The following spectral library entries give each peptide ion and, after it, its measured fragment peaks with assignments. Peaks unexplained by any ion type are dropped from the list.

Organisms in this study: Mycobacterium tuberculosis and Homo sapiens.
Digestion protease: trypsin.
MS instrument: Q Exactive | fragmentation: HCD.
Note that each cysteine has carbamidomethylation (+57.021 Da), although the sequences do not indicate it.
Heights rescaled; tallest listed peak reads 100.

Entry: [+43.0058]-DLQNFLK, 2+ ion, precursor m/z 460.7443
101.071 22 imm. Q
120.081 58 imm. F
129.102 46 y(1)-H2O
130.086 61 y(1)-NH3
131.045 64 a(1)
147.112 91 y(1)
159.040 51 b(1)
234.123 31 int NF-CO
242.149 27 int LQ
242.186 9 y(2)-H2O
243.108 33 int QN
260.196 55 y(2)
262.118 35 int NF
272.123 21 b(2)
356.192 18 int LQN
375.202 23 int NFL
382.170 5 b(3)-H2O
383.154 7 b(3)-NH3
390.176 36 int QNF
407.265 34 y(3)
486.229 6 a(4)
497.198 5 b(4)-NH3
503.258 18 int LQNF
504.280 18 y(4)-NH3
514.225 6 b(4)
521.307 66 y(4)
632.339 100 y(5)-NH3
649.366 58 y(5)
762.448 22 y(6)
Chance of being right: 85%

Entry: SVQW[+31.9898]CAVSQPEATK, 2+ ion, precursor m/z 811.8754
101.071 22 imm. Q
129.102 7 y(1)-H2O
130.086 4 y(1)-NH3
133.043 4 imm. C(cam)
147.112 9 y(1)
159.112 48 a(2)
187.107 19 b(2)
199.107 4 int PE-CO
216.098 4 int SQ
227.102 9 int PE
230.149 3 y(2)-H2O
232.073 3 int CA
248.160 12 y(2)
298.139 14 b(3)-NH3
315.165 9 b(3)
319.197 18 y(3)
331.142 4 int CAV
347.134 14 int QW[+31.9898]
379.106 4 int W[+31.9898]C
399.186 8 int PEAT
448.238 4 y(4)
450.143 7 int W[+31.9898]CA
507.162 5 int QW[+31.9898]C
527.285 7 y(5)-H2O
533.237 4 b(4)
545.291 100 y(5)
549.211 4 int W[+31.9898]CAV
655.337 4 y(6)-H2O
656.327 11 y(6)-NH3
709.821 14 y(12)-H2O²⁺
742.374 3 y(7)-H2O
760.381 51 y(7)
764.295 3 b(6)
859.449 23 y(8)
930.486 19 y(9)
1090.517 15 y(10)
1291.566 5 y(11)-NH3
1308.584 7 y(11)
1419.612 3 y(12)-NH3
Chance of being right: 90%